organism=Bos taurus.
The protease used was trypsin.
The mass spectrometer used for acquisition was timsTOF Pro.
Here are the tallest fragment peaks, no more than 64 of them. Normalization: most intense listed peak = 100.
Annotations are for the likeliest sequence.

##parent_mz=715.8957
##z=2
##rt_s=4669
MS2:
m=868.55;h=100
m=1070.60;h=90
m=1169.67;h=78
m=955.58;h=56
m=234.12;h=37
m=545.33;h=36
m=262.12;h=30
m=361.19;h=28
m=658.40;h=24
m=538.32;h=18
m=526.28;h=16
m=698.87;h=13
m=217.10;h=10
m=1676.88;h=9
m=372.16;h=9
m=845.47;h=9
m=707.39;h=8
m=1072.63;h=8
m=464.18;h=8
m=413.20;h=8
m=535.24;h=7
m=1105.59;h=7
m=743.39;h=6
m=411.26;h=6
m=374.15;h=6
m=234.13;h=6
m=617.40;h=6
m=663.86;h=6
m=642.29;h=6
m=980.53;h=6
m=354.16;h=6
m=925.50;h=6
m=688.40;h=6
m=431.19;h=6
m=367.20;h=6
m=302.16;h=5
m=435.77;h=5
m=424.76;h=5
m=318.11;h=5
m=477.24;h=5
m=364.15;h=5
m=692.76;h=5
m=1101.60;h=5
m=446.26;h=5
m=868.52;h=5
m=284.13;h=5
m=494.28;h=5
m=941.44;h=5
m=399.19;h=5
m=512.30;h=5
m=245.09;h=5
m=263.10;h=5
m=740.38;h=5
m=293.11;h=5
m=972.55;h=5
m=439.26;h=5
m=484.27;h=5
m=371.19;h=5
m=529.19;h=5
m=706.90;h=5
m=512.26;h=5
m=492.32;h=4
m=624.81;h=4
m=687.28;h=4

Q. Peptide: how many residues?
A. 13 amino acid residues.

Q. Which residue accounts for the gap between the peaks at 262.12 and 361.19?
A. The interval measures 99.07 and matches valine (V), residue mass 99.07.

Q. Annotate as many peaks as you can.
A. a2 (234.12) | b2-17 (245.09) | b2 (262.12) | b3 (361.19) | internal SPII (411.26) | y4 (446.26) | y5 (545.33) | b6-18 (642.29) | parent-18(2+) (706.90) | parent-17(2+) (707.39) | y8 (868.55) | y9 (955.58) | y10 (1070.60) | y11 (1169.67)

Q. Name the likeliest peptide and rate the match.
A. NFVDSPIIVDIAK
Conf.: 99%

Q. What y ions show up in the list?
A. y4, y5, y8, y9, y10 and y11.